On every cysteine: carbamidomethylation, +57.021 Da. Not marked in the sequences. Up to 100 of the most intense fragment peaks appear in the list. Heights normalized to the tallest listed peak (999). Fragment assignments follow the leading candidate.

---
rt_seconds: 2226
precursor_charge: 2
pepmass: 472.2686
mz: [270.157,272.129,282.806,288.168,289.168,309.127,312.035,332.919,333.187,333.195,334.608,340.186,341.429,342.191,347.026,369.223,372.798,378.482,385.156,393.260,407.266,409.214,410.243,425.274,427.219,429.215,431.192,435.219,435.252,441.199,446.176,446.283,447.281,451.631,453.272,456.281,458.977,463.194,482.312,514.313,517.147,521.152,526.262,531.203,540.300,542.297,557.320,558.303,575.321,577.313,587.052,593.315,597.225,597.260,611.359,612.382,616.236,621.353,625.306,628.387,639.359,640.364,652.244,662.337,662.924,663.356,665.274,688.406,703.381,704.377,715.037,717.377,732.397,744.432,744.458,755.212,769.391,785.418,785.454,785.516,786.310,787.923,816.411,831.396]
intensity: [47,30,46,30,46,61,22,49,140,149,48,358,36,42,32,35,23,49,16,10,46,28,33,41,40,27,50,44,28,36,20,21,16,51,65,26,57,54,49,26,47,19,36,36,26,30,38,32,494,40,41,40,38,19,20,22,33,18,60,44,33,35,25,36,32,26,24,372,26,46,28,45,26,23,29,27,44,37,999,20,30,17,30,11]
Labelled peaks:
ion	m/z
y(2) +WK	333.20
y(3) +I	446.28
y(4) +E	575.32
y(4)++	288.17
y(5) +L	688.41
y(6) +P	785.45
y(4)-H2O	557.32
y(4)-NH3	558.30
int. PLE	340.19
int. SPLE	427.22
int. EIW	429.22
int. PLEI	453.27
int. PLEIW	639.36
Putative peptide: ASPLEIWK
P(correct): 0.98
Molecular formula: C45H70N10O12 | Calculated monoisotopic mass: 942.5175 Da | Precursor mass error: +5.5 ppm | Intensity explained: 51% | Bond coverage: 5 of 7 | From protein: Signal peptidase I (BruAb1_0677, Q57E82) | Organism: Brucella abortus | Stretches of unproven order: A1-S2, W7-K8

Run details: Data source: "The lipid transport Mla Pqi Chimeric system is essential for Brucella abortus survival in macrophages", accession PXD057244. Species of origin: Brucella abortus. The sample: material: cell lysate; extract: Strep-tag affinity pull-down of MpcA (MagStrep XT beads). Digestion: trypsin. The experiment used timsTOF Pro as its mass spectrometer.